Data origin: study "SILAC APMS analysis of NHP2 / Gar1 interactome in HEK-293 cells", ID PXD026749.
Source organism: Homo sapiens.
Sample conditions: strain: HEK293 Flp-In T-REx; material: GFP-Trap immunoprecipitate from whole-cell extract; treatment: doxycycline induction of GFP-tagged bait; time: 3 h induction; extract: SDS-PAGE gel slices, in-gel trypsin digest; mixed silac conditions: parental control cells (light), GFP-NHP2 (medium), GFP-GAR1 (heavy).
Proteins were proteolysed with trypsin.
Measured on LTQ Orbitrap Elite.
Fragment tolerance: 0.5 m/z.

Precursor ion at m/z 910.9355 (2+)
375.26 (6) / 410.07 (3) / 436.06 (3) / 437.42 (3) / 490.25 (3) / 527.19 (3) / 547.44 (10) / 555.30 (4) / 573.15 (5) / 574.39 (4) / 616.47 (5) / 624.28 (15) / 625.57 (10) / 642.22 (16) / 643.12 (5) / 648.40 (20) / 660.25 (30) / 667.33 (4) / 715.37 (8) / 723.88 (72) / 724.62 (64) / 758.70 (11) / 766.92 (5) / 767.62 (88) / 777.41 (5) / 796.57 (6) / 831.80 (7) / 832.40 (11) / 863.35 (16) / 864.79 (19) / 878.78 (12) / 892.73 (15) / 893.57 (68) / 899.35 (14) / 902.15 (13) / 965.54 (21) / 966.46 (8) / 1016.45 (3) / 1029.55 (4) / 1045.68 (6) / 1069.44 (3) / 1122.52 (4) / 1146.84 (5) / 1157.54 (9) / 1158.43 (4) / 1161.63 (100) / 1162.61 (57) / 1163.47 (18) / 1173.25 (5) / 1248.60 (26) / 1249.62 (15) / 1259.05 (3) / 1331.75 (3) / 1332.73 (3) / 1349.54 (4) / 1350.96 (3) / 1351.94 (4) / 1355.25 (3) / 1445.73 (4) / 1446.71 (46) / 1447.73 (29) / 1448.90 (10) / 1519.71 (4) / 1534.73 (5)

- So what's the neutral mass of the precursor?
  A neutral mass of 1819.856 Da follows from (m/z − 1.00728) × 2.

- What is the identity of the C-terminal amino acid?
  Lysine [K].

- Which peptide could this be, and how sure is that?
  {"SAESPTSPVTSETGSTFK[+8.0142]": "99%"}

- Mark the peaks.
  b4 (375.26) | y4 (490.25) | y5 (547.44) | b6-H2O (555.30) | b6 (573.15) | b7-H2O (642.22) | b7-H2O iso1 (643.12) | y6 (648.40) | b7 (660.25) | y14++ (723.88) | y15++ (767.62) | y7 (777.41) | y16++ (832.40) | precursor-H2O++ (902.15) | y9 (965.54) | y9 iso1 (966.46) | a11 (1016.45) | y11 (1161.63) | y11 iso1 (1162.61) | y12 (1248.60) | y12 iso1 (1249.62) | y14 (1446.71) | y14 iso1 (1447.73) | b16 (1519.71)